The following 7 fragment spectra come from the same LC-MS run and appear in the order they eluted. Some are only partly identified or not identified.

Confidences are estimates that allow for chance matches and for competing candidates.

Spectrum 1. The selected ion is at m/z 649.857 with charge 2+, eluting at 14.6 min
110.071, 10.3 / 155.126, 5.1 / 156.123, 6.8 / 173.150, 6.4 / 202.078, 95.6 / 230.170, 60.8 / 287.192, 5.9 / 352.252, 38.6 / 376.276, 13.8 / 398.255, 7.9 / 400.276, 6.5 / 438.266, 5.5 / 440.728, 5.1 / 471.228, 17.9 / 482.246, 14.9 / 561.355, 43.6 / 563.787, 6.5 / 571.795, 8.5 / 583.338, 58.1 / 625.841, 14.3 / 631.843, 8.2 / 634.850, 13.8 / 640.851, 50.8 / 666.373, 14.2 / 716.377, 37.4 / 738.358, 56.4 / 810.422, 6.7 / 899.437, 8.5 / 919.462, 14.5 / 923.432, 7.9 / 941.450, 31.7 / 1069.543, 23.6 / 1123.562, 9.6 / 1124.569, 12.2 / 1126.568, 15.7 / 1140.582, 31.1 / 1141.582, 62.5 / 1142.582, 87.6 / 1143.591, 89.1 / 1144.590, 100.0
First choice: [TMT6plex]-GLSNDGQK[TMT6plex] with a sodium ion in place of a proton (+21.982 Da); the site is not settled (confidence 90%)
Assignments: 230.17 = intact tag, 287.19 = b(1), 376.28 = y(1), 400.28 = b(2), 561.36 = y(3), 583.34 = b(4)-H2O, 640.85 = prec-H2O++, 738.36 = b(5), 899.44 = y(6), 923.43 = b(7)

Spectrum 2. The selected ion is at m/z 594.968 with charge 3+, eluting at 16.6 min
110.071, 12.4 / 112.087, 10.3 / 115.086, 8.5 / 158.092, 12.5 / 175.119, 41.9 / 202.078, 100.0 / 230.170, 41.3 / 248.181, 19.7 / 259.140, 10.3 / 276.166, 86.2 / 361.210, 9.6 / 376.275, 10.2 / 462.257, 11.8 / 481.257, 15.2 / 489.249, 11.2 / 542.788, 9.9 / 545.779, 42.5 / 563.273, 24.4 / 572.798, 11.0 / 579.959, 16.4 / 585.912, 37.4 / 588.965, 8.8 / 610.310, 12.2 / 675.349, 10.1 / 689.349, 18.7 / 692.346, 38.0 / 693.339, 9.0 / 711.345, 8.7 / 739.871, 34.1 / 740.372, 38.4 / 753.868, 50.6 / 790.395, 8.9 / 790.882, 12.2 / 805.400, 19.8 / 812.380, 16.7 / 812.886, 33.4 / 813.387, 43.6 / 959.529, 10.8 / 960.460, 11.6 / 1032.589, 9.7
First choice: [TMT6plex]-MTTEERIEASETR isolated at M+1 (confidence 99%)
Assignments: 112.09 = imm. R-NH3, 158.09 = y(1)-NH3, 175.12 = y(1), 230.17 = intact tag, 259.14 = y(2)-NH3, 276.17 = y(2), 361.21 = b(1), 462.26 = b(2), 481.26 = y(8)++, 489.25 = b(6)++, 545.78 = y(9)++, 563.27 = y(5), 610.31 = b(8)++, 689.35 = b(10)++, 692.35 = b(4), 711.35 = y(12)++, 753.87 = b(11)++, 805.40 = y(7), 960.46 = b(6)-NH3

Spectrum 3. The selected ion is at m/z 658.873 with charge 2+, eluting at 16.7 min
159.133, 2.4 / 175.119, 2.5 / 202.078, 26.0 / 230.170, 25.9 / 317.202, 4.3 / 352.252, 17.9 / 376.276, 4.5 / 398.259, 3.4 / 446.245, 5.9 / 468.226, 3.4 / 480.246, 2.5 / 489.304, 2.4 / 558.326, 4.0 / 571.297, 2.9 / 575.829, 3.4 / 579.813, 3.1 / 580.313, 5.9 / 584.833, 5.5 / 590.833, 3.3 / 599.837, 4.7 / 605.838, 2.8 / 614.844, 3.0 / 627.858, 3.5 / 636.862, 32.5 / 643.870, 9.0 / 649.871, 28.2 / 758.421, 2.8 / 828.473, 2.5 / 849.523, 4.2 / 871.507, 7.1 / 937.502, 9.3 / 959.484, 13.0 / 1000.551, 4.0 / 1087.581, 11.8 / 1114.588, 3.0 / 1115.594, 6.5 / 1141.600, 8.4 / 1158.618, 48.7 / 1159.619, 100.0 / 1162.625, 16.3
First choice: no peptide assigned

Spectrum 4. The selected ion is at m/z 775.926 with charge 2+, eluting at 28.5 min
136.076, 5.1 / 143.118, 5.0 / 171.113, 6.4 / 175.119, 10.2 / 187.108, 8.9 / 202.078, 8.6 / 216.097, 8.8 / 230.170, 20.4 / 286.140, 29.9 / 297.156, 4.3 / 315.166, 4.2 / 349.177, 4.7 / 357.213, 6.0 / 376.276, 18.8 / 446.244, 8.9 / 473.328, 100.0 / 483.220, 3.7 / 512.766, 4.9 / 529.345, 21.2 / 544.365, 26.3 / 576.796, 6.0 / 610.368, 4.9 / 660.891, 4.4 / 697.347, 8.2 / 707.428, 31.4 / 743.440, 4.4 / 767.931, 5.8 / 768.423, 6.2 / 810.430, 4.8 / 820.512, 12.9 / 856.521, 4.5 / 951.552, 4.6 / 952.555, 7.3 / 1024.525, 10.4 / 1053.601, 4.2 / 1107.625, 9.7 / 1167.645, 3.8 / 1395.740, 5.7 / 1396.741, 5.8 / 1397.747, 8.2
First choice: VADVNTMIYAPK[TMT6plex] (confidence 99%)
Assignments: 136.08 = imm. Y, 143.12 = a(2), 171.11 = b(2), 216.10 = internal NT, 230.17 = intact tag, 286.14 = b(3), 297.16 = internal VNT-H2O, 315.17 = internal VNT, 376.28 = y(1), 473.33 = y(2), 544.37 = y(3), 707.43 = y(4), 820.51 = y(5), 951.55 = y(6)

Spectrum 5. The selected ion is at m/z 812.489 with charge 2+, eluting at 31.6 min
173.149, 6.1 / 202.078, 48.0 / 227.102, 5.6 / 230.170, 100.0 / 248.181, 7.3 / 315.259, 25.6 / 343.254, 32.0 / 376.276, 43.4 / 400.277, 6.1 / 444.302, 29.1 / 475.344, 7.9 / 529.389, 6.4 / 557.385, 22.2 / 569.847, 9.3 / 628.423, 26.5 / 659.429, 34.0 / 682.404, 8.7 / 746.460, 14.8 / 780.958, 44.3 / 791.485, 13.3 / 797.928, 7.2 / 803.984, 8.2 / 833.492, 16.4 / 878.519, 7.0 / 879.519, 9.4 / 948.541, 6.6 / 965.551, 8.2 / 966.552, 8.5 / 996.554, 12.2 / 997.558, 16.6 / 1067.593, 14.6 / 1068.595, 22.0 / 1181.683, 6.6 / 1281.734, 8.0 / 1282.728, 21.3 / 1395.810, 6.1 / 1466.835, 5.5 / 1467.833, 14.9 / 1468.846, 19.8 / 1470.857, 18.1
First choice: [TMT6plex]-ITIAYSSPSVK[TMT6plex] (confidence 99%)
Assignments: 230.17 = intact tag, 315.26 = a(1), 343.25 = b(1), 376.28 = y(1), 444.30 = b(2), 475.34 = y(2), 529.39 = a(3), 557.39 = b(3), 628.42 = b(4), 659.43 = y(4), 746.46 = y(5), 791.49 = b(5), 833.49 = y(6), 878.52 = b(6), 965.55 = b(7), 966.55 = b(7) iso1, 996.55 = y(7), 1067.59 = y(8), 1281.73 = y(10)

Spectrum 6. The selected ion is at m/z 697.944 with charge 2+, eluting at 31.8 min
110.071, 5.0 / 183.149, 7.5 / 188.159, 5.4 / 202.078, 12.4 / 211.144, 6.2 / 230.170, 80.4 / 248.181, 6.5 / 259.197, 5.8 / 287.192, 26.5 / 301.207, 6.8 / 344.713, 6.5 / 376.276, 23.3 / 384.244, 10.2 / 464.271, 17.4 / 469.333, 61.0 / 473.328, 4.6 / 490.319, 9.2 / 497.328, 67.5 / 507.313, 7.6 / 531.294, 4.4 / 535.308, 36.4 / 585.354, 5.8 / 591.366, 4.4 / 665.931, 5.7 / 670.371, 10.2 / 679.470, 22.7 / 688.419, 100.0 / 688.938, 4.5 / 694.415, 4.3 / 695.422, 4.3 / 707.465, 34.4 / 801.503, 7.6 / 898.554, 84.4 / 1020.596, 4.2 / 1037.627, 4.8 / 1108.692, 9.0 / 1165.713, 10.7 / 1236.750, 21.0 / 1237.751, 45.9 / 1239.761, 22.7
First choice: [TMT6plex]-GPIPLPTNK[TMT6plex] (confidence 99%)
From protein: Small ribosomal subunit protein uS10 (rpsJ, A0A0N0ZUR8)
Assignments: 183.15 = internal PI-CO, 211.14 = internal PI, 230.17 = intact tag, 259.20 = a(1), 287.19 = b(1), 344.71 = y(4)++, 376.28 = y(1), 384.24 = b(2), 469.33 = a(3), 490.32 = y(2), 497.33 = b(3), 591.37 = y(3), 679.47 = a(5), 688.42 = y(4), 688.94 = prec-H2O++, 707.47 = b(5), 801.50 = y(5), 898.55 = y(6), 1108.69 = y(8)

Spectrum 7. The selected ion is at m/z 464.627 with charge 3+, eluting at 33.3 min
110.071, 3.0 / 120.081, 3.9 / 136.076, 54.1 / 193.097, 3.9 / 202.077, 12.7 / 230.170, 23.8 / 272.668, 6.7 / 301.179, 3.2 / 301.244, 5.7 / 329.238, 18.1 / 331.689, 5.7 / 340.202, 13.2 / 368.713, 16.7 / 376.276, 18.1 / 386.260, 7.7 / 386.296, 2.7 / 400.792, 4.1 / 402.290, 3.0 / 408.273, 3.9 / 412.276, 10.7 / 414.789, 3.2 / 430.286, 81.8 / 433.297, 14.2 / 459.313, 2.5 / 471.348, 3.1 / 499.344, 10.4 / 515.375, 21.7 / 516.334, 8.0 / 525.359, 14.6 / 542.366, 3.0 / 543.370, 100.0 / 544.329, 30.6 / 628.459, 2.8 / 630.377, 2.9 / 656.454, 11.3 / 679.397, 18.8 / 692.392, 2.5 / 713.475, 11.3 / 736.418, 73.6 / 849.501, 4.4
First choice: [TMT6plex]-VTLIGYT[Dehydrated]GK[TMT6plex] (confidence 90%)
Assignments: 136.08 = imm. Y, 230.17 = intact tag, 301.24 = a(1), 329.24 = b(1), 331.69 = y(4)-NH3++, 340.20 = y(4)++, 368.71 = y(5)++, 376.28 = y(1), 402.29 = a(2), 412.28 = b(2)-H2O, 430.29 = b(2), 433.30 = y(2), 515.38 = a(3), 516.33 = y(3), 525.36 = b(3)-H2O, 543.37 = b(3), 628.46 = a(4), 656.45 = b(4), 679.40 = y(4), 713.48 = b(5), 736.42 = y(5), 849.50 = y(6)

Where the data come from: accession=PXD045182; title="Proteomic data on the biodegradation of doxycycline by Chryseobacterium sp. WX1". The sample was taken from Chryseobacterium sp. P567. Experimental condition: strain: WX1; material: cells; time: 24 h; medium: doxycycline degradation medium. The digestion used trypsin. How were the spectra acquired? On Orbitrap Exploris 480, using HCD.